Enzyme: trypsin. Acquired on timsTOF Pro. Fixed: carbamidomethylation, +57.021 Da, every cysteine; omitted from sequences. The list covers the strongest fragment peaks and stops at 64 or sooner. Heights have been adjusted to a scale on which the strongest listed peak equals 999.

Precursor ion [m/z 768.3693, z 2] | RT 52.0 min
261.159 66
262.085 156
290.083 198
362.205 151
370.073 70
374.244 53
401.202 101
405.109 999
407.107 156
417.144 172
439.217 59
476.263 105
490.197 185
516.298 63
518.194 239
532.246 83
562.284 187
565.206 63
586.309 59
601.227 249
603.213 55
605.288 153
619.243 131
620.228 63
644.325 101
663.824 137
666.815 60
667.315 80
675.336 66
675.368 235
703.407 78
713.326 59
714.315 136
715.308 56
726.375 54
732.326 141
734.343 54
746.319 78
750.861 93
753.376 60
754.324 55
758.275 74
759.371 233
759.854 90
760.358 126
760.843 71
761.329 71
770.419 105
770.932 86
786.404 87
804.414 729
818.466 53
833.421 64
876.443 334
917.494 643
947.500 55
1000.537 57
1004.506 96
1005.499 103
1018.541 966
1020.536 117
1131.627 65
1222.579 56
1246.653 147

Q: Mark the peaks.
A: 362.21 = y3 +SQK; 562.28 = y5 +EA; 675.37 = y6 +L; 804.41 = y7 +E; 917.49 = y8 +I; 1018.54 = y9 +T; 1131.63 = y10 +I; 1246.65 = y11 +D; 290.08 = b2 +CE; 405.11 = b3 +D; 518.19 = b4 +I; 619.24 = b5 +T; 732.33 = b6 +I; 786.40 = y7-H2O; 1000.54 = y9-H2O; 601.23 = b5-H2O; 714.32 = b6-H2O; 262.09 = a2; 490.20 = a4; 759.37 = p-H2O++; 759.85 = p-NH3++; 401.20 = int LEAS; 760.36 = p-NH3++ iso1

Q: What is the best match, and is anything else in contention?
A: CEDITIELEASQK
Conf.: almost certain

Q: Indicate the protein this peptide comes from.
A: Myosin heavy chain (EDS130_LOCUS23763, A0A814UHK3, Adineta ricciae), residues 1495 to 1507; number of other genes with the same peptide: 8.

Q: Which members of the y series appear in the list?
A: y3, y5, y6, y7, y8, y9, y10 and y11.

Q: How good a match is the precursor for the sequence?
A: The theoretical m/z is 768.3665, which gives an error of +3.6 ppm.

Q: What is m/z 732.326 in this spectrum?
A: m/z 732.326 is assigned as b6, that is, the first 6 residues (CEDITI), charge 1+.